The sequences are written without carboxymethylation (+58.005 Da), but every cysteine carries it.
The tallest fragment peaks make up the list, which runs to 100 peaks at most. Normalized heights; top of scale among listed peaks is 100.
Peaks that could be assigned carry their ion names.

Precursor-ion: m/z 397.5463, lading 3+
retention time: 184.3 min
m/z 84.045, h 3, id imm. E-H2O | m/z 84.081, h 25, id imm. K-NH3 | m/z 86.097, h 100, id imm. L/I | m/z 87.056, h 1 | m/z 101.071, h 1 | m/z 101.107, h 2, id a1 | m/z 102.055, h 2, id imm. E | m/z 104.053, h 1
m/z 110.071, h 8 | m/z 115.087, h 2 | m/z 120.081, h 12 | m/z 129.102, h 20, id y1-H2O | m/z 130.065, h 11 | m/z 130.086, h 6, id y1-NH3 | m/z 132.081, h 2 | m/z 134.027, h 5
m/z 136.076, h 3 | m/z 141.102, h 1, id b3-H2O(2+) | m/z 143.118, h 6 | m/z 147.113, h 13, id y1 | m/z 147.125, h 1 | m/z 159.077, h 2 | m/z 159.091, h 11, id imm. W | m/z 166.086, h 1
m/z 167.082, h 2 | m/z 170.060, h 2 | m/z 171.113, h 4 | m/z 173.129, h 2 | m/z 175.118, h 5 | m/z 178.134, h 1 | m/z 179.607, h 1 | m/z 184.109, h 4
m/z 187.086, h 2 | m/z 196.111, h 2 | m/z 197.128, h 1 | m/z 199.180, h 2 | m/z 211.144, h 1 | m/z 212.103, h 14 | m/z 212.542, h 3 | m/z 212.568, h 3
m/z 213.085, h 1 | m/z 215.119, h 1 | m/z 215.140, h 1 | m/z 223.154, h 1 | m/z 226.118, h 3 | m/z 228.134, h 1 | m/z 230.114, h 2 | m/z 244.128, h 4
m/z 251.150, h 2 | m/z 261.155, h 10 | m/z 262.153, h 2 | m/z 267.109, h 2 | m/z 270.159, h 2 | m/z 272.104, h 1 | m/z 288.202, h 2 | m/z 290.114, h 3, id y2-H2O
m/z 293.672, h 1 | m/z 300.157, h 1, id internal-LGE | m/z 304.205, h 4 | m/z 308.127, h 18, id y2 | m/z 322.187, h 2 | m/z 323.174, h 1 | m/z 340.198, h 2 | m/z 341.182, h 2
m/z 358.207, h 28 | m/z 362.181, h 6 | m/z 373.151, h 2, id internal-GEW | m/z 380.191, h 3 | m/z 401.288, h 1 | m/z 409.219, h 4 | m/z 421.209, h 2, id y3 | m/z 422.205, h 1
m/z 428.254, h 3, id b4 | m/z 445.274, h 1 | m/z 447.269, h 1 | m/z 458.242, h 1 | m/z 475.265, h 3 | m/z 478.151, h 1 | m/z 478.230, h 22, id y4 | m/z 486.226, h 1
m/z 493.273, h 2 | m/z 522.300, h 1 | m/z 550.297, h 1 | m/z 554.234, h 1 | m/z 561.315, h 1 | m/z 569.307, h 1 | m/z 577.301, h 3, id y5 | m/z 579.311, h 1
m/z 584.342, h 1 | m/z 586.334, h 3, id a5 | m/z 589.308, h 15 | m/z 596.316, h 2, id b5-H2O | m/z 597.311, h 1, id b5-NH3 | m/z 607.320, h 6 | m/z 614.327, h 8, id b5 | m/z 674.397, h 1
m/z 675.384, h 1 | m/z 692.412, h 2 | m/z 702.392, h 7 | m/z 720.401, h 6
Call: KLGEWVGLCK
Confidence in the match: 0.99
Modified residues: only the fixed ones; Calculated monoisotopic mass: 1189.6165 Da; Precursor error: +0.5 ppm; Matched intensity: 50%; Backbone bonds with an ion: 6 of 9; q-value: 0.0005; Source protein: Small ribosomal subunit protein eS12 (Rps12, P63323); Protein positions: 84-93; Precursor neutral mass: 1189.617 Da; Residues the ladder does not order: K1-E4

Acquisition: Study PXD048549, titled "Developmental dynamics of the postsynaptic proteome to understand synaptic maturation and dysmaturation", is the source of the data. Species in the dataset: Callithrix jacchus and Mus musculus. The sample: health: normal; time: adult; extract: postsynaptic density fraction. Proteins were subjected to digestion with trypsin. Spectra from Q Exactive HF-X, fragmentation method HCD.